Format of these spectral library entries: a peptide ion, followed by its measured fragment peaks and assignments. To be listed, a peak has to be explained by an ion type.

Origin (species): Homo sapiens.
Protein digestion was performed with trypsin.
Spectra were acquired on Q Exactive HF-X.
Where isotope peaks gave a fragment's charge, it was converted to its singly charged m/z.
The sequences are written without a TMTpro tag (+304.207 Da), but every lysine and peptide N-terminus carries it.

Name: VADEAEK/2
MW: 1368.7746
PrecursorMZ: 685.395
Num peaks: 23
305.214 368 intact tag
316.114 21 int. ADE
376.288 329 a1
404.283 603 b1
447.326 18 a2
451.321 459 y1
475.321 186 b2
562.353 36 a3
580.364 232 y2
590.348 539 b3
651.401 238 y3
676.389 32 precursor-H2O^2+
691.396 47 a4
719.391 340 b4
762.433 109 y4-H2O
780.444 263 y4
790.428 248 b5
891.476 53 a6
895.471 136 y5
919.471 313 b6
948.496 20 y6-H2O
966.509 318 y6
1369.783 999 precursor
Assignment confidence: firm, 99%

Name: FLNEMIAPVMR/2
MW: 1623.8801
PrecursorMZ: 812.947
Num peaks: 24
120.081 332 Imm-F
158.092 164 y1-NH3
175.119 999 y1
289.133 308 y2-NH3
305.214 464 intact tag
306.160 100 y2
357.177 149 int. LNE
375.133 129 int. NEM
424.288 342 a1
452.283 633 b1
485.254 420 y4-NH3
488.218 146 int. LNEM
502.281 544 y4
556.292 154 y5-NH3
565.368 202 b2
573.318 358 y5
679.411 256 b3
686.402 189 y6
808.454 676 b4
817.443 275 y7
939.494 267 b5
1043.502 133 y9-NH3
1052.578 246 b6
1123.616 205 b7
Assignment confidence: firm, 99%

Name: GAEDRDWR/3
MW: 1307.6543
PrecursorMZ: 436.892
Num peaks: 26
112.087 66 Imm-R-NH3
157.109 29 y1-H2O
158.093 55 y1-NH3
159.092 71 Imm-W
175.119 265 y1
272.136 69 int. DR
305.215 22 intact tag
344.172 98 y2-NH3
361.199 999 y2
362.236 78 b1
387.163 59 int. DRD
405.278 26 a2
417.226 17 b5^2+
433.274 85 b2
459.199 20 y3-NH3
476.226 68 y3
534.322 19 a3
562.318 57 b3
615.300 58 y4-NH3
632.327 133 y4
730.327 49 y5-NH3
747.355 108 y5
859.370 43 y6-NH3
930.408 30 y7-NH3
948.472 138 b6
1308.663 72 precursor
Assignment confidence: firm, 99%

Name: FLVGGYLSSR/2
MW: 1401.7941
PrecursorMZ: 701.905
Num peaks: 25
112.087 121 Imm-R-NH3
120.081 999 Imm-F
136.076 424 Imm-Y
158.093 177 y1-NH3
175.119 532 y1
245.125 100 y2-NH3
262.151 77 y2
278.113 84 int. GGY
305.214 328 intact tag
332.156 112 y3-NH3
349.185 127 y3
391.198 73 int. GGYL
424.289 137 a1
445.242 74 y4-NH3
452.284 325 b1
462.271 90 y4
565.368 228 b2
664.437 143 b3
739.373 194 y7
778.480 280 b5
838.441 149 y8
913.551 81 a6
941.541 206 b6
951.527 246 y9
1402.803 958 precursor
Assignment confidence: firm, 99%

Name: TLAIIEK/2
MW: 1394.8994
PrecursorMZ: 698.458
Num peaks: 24
185.129 32 int. LA
298.212 49 int. LAI
305.214 398 intact tag
378.268 87 a1
406.263 488 b1
451.321 712 y1
491.351 79 a2
501.337 69 b2-H2O
519.348 424 b2
562.356 52 y2-H2O
562.391 100 a3
572.377 35 b3-H2O
580.364 390 y2
590.384 999 b3
675.475 104 a4
693.448 513 y3
703.469 739 b4
788.562 36 a5
806.532 195 y4
816.554 351 b5
877.569 176 y5
945.599 204 b6
990.654 85 y6
1395.911 549 precursor
Assignment confidence: firm, 99%